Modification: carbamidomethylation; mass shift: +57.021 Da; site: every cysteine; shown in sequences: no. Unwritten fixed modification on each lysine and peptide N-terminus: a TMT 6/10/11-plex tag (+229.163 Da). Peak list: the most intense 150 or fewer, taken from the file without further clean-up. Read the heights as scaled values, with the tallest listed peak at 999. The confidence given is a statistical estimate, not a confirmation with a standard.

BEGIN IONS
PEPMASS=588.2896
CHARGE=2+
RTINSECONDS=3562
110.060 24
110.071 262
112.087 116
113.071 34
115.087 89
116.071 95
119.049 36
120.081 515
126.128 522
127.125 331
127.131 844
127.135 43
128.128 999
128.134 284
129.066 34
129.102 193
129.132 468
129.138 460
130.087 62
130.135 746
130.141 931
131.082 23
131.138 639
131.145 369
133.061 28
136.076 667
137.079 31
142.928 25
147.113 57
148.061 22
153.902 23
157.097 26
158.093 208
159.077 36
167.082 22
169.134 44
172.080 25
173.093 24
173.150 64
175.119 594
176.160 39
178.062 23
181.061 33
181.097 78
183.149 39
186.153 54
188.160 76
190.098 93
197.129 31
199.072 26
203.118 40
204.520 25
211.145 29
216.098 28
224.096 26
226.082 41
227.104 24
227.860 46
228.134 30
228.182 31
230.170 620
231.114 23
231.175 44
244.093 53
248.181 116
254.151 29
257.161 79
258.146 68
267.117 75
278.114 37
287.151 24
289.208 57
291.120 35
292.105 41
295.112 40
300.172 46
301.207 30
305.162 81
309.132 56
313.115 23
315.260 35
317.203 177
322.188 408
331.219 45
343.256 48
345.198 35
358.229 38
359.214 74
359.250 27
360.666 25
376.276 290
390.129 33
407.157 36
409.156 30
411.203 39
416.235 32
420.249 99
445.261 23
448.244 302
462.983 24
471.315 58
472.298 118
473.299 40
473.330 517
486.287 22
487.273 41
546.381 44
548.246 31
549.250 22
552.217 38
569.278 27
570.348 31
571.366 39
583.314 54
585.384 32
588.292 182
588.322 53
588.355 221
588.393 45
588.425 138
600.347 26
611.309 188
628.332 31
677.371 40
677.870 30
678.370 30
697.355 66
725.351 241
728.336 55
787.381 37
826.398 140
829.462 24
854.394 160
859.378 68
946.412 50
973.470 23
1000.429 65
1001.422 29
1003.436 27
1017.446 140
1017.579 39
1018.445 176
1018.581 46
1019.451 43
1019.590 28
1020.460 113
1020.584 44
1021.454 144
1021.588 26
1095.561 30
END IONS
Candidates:
* SMYNEFR: 0.99
Modifications: only the fixed ones
Elemental formula: C49[13C]4H79N12[15N]O15S
Matched intensity: 65%
Neutral mass: 1174.565 Da
Residues whose order the peaks leave open: none
Fragment ions:
| m/z | ion |
|---|---|
| 128.128 | tag reporter |
| 130.141 | tag reporter |
| 127.131 | tag reporter |
| 130.135 | tag reporter |
| 136.076 | imm Y |
| 131.138 | tag reporter |
| 230.170 | whole tag |
| 175.119 | y1 |
| 126.128 | tag reporter |
| 120.081 | imm F |
| 129.132 | tag reporter |
| 129.138 | tag reporter |
| 322.188 | y2 |
| 131.145 | tag reporter |
| 127.125 | tag reporter |
| 448.244 | b2 |
| 128.134 | tag reporter |
| 725.351 | b4 |
| 158.093 | y1-NH3 |
| 611.309 | b3 |
| 588.292 | precursor++ |
| 317.203 | b1 |
| 854.394 | b5 |
| 826.398 | a5 |
| 112.087 | imm R-NH3 |
| 420.249 | a2 |
| 305.162 | y2-NH3 |
| 859.378 | y6 |
| 697.355 | a4 |
| 289.208 | a1 |
| 728.336 | y5 |
| 583.314 | a3 |
| 231.175 | whole tag iso1 |
| 127.135 | tag reporter |
| 407.157 | internal-YNE |
| 548.246 | y4-NH3 |
| 137.079 | imm Y iso1 |
| 409.156 | internal-MYN |
| 549.250 | y4-NH3 iso1 |

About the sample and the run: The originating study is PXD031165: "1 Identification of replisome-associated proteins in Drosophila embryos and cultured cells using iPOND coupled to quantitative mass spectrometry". The sample material stems from Drosophila melanogaster. Sample details: extract: iPOND streptavidin pull-down of EdU-labelled nascent chromatin; multiplexed conditions: EdU pulse and thymidine chase replicates. Digestion enzyme: trypsin. Ion dissociation was performed by HCD.